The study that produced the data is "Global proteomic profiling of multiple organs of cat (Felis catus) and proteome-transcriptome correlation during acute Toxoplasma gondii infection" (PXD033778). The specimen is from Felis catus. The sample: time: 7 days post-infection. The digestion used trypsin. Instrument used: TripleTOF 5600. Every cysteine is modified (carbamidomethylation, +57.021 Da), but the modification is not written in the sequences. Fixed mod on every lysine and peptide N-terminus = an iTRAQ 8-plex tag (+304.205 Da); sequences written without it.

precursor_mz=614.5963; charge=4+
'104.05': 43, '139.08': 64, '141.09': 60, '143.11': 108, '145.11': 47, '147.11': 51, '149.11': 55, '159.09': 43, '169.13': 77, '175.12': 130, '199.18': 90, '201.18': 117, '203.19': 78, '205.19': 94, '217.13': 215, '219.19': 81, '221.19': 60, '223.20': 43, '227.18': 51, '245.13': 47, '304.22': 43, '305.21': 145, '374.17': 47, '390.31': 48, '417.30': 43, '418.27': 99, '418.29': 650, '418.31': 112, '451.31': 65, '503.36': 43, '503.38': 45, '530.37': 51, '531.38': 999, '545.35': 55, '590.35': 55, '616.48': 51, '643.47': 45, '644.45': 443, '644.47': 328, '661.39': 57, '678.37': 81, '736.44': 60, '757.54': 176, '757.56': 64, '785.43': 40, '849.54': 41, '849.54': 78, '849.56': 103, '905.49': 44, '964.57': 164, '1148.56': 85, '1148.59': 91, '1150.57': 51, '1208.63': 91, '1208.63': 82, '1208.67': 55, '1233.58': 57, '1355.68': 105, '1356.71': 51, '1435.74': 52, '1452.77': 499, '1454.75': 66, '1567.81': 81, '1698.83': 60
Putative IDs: {"LIILMDPFEDDLKER": "firm"}
Modifications: only the fixed ones; Molecular formula: C97[13C]14H183N25[15N]2O32S; Monoisotopic mass: 2454.3654 Da; Precursor error: -3.8 ppm; Protein match: Long-chain-fatty-acid--CoA ligase (ACSL5, A0ABI7W132); Protein positions: 261-275; Taxon: Felis catus; Precursor neutral mass: 2454.356 Da
Peak assignments:
'104.05': 43 M immonium, '139.08': 64 n/a, '141.09': 60 n/a, '143.11': 108 n/a, '145.11': 47 n/a, '147.11': 51 n/a, '149.11': 55 n/a, '159.09': 43 n/a, '169.13': 77 n/a, '175.12': 130 y1, '199.18': 90 n/a, '201.18': 117 n/a, '203.19': 78 n/a, '205.19': 94 n/a, '217.13': 215 n/a, '219.19': 81 n/a, '221.19': 60 n/a, '223.20': 43 n/a, '227.18': 51 II internal, '245.13': 47 LM internal, '304.22': 43 n/a, '305.21': 145 tag ion, '374.17': 47 n/a, '390.31': 48 a1, '417.30': 43 n/a, '418.27': 99 n/a, '418.29': 650 b1, '418.31': 112 n/a, '451.31': 65 n/a, '503.36': 43 n/a, '503.38': 45 a2, '530.37': 51 n/a, '531.38': 999 b2, '545.35': 55 n/a, '590.35': 55 n/a, '616.48': 51 a3, '643.47': 45 n/a, '644.45': 443 n/a, '644.47': 328 b3, '661.39': 57 n/a, '678.37': 81 y8++, '736.44': 60 n/a, '757.54': 176 b4, '757.56': 64 n/a, '785.43': 40 n/a, '849.54': 41 n/a, '849.54': 78 y4, '849.56': 103 n/a, '905.49': 44 n/a, '964.57': 164 y5, '1148.56': 85 n/a, '1148.59': 91 n/a, '1150.57': 51 n/a, '1208.63': 91 n/a, '1208.63': 82 y7, '1208.67': 55 n/a, '1233.58': 57 n/a, '1355.68': 105 n/a, '1356.71': 51 n/a, '1435.74': 52 y9-NH3, '1452.77': 499 y9, '1454.75': 66 n/a, '1567.81': 81 y10, '1698.83': 60 y11